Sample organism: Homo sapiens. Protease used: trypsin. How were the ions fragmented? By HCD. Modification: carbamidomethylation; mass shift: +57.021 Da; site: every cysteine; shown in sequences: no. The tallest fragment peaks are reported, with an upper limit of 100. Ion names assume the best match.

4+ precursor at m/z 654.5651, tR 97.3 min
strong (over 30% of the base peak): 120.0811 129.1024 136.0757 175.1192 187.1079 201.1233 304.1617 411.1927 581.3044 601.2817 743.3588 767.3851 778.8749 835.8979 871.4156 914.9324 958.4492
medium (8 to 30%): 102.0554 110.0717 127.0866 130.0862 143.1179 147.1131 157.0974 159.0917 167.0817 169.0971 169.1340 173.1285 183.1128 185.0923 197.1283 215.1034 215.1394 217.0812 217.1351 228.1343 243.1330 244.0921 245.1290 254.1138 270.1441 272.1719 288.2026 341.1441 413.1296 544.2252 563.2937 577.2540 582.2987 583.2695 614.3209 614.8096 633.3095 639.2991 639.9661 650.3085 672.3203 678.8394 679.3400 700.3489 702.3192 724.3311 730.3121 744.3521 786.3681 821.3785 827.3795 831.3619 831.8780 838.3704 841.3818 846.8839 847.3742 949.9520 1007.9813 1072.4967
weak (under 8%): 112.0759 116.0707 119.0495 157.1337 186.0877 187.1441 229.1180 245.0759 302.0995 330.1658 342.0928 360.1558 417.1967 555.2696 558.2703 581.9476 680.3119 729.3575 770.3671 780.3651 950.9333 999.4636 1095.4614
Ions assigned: 102.0554 is imm. E, 110.0717 is imm. H, 120.0811 is imm. F, 157.0974 is a2, 167.0817 is b2-H2O, 169.0971 is int(VS-H2O), 173.1285 is int(SL-CO), 175.1192 is y1, 183.1128 is int(SL-H2O), 185.0923 is b2, 186.0877 is int(AN), 187.1079 is int(VS), 201.1233 is int(SL), 215.1394 is int(LE-CO), 217.1351 is int(PF-CO), 229.1180 is int(EV), 243.1330 is int(LE), 245.1290 is int(PF), 254.1138 is b3-H2O, 304.1617 is y2, 330.1658 is int(SLE), 341.1441 is b4-H2O, 411.1927 is y7 2+, 417.1967 is int(SSLE), 577.2540 is y5, 583.2695 is b6-H2O, 601.2817 is b6, 614.3209 is y10 2+, 639.2991 is y17 3+, 650.3085 is parent-NH3 4+, 672.3203 is y18 3+, 678.8394 is y11 2+, 679.3400 is y11 2+ 13C, 700.3489 is b7, 724.3311 is y6, 743.3588 is y12 2+, 770.3671 is y13-NH3 2+, 778.8749 is y13 2+, 821.3785 is y7, 827.3795 is y14-NH3 2+, 835.8979 is y14 2+, 871.4156 is y15 2+, 914.9324 is y16 2+, 958.4492 is y8, 999.4636 is y18-NH3 2+, 1007.9813 is y18 2+, 1072.4967 is y19 2+
Peptide call: PSSSLEVSSANAEELRHPFSGEER
Certainty: 99%
Not ruled out: none
Formula: C109H171N33O42 | Mass error: +2.0 ppm | Bond coverage: 17 of 23 | Protein match: A-kinase anchor protein 13 (AKAP13, Q12802) | Location: 1616-1639 | Residues the ladder does not order: P1-S2, S3-L5, L15-R16, S20-E22